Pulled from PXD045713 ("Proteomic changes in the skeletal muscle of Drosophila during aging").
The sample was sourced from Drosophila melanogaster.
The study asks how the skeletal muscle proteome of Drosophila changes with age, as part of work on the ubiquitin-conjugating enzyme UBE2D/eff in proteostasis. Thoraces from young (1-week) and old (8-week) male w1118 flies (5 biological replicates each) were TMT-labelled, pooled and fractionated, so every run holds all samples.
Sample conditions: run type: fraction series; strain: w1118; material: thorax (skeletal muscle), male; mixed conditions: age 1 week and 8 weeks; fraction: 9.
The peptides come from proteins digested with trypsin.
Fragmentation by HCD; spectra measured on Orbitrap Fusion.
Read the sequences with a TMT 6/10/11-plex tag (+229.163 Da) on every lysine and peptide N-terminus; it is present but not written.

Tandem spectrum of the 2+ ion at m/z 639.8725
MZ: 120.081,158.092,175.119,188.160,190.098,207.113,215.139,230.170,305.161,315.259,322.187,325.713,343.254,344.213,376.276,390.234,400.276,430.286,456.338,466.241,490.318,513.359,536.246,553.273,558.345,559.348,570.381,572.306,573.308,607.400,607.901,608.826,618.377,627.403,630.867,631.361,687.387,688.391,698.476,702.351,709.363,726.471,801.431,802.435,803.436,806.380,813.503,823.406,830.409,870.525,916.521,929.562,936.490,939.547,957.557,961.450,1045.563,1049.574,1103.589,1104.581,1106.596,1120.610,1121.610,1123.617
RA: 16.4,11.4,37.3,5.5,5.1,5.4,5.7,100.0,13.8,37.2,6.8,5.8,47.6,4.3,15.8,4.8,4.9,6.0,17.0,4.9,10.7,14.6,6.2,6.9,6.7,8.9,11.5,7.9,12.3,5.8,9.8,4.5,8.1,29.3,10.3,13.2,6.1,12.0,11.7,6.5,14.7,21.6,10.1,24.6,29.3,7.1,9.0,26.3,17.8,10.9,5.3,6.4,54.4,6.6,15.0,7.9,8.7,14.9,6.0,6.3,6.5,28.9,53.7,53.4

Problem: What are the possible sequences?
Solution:
- ILNGVSGSFR 99%

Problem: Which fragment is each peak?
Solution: 120.081: imm(F), 158.092: y1-NH3, 175.119: y1, 230.170: cleaved tag, 305.161: y2-NH3, 315.259: a1, 322.187: y2, 343.254: b1, 456.338: b2, 466.241: y4, 536.246: y5-NH3, 553.273: y5, 570.381: b3, 627.403: b4, 630.867: parent-H2O(2+), 631.361: parent-NH3(2+), 698.476: a5, 709.363: y7, 726.471: b5, 806.380: y8-NH3, 813.503: b6, 823.406: y8, 870.525: b7, 929.562: a8, 936.490: y9, 939.547: b8-H2O, 957.557: b8
Probably co-isolated: EVDEQMLNIQNK, 3+, precursor 640.35. Ions: 376.276: y1, 490.318: y2, 573.308: b3, 618.377: y3, 702.351: b4, 830.409: b5, 961.450: b6